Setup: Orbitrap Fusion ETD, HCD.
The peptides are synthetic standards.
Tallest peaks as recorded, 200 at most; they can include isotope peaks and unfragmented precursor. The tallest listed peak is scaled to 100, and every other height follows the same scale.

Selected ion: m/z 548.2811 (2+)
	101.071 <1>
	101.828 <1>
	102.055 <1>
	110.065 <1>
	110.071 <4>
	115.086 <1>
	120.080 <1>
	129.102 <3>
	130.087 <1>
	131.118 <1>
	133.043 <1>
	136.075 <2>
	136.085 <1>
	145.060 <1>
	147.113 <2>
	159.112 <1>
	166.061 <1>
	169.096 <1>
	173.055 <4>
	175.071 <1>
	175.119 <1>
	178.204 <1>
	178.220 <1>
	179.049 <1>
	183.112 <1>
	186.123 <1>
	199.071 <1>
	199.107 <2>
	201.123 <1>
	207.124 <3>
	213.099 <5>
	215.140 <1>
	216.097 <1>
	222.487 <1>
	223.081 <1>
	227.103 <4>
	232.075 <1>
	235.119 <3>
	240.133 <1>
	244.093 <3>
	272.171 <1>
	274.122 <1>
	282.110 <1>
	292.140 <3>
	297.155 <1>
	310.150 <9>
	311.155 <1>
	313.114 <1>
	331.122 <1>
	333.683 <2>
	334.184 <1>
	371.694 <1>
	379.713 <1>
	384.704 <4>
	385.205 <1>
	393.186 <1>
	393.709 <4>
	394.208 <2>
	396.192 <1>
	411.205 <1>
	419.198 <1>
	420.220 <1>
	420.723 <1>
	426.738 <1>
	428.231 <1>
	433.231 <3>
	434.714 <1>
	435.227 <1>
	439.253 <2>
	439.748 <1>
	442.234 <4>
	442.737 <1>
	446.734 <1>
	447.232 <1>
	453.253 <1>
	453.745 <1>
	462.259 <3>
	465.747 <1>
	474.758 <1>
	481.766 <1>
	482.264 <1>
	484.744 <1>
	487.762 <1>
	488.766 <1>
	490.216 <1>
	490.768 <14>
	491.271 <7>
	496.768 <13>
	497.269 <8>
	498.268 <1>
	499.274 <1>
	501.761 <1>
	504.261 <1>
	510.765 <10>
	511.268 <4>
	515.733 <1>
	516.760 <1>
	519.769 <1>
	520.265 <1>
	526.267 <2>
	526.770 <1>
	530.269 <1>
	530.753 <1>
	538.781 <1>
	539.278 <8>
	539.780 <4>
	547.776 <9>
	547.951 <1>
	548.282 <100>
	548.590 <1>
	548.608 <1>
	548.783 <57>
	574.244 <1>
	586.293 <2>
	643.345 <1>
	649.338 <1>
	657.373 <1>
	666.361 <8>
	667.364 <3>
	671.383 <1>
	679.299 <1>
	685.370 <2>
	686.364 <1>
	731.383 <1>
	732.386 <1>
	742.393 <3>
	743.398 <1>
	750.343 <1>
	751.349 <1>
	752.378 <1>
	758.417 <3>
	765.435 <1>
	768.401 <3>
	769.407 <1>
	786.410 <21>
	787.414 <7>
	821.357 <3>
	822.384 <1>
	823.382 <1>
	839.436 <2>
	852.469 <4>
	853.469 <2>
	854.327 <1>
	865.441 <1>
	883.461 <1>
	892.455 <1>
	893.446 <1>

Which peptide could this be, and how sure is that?
DGASVRVTPHG - firm, 99%

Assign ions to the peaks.
548.282: prec^2, 548.783: prec^2+i, 786.410: b8, 490.768: y10^2, 510.765: b10^2, 310.150: y3, 539.278: prec-H2O^2, 666.361: y6, 491.271: y10^2+i, 787.414: b8+i, 213.099: y2, 384.704: b8-H2O^2, 539.780: prec-H2O^2+i, 852.469: y8, 511.268: b10^2+i, 393.709: b8^2, 173.055: b2, 110.071: H immonium, 442.234: b9^2, 667.364: y6+i, 768.401: b8-H2O, 244.093: b3, 207.124: PH-CO internal, 292.140: y3-H2O, 235.119: PH internal, 433.231: b9-H2O^2, 462.259: y9^2, 758.417: a8, 685.370: b7, 333.683: y6^2, 586.293: b6, 199.107: TP internal, 853.469: y8+i, 394.208: b8^2+i, 765.435: y7, 426.738: y8^2, 216.097: a3, 501.761: b10-H2O^2, 442.737: b9^2+i, 769.407: b8-H2O+i, 657.373: a7, 311.155: y3+i, 883.461: b9, 385.205: b8-H2O^2+i, 865.441: b9-H2O, 453.253: y9-H2O^2, 686.364: b7+i, 145.060: a2, 313.114: b4-H2O, 183.112: VT-H2O internal, 453.745: y9-NH3^2, 481.766: y10-H2O^2, 334.184: y6^2+i, 649.338: y6-NH3, 331.122: b4, 201.123: VT internal, 482.264: y10-H2O^2+i, 393.186: y4-H2O

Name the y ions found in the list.
y2, y3, y6, y7, y8, y9 and y10.

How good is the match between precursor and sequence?
Using the theoretical m/z of 548.2807, one obtains an error of +0.7 ppm.

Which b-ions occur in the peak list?
b2, b3, b4, b6, b7, b8, b9 and b10.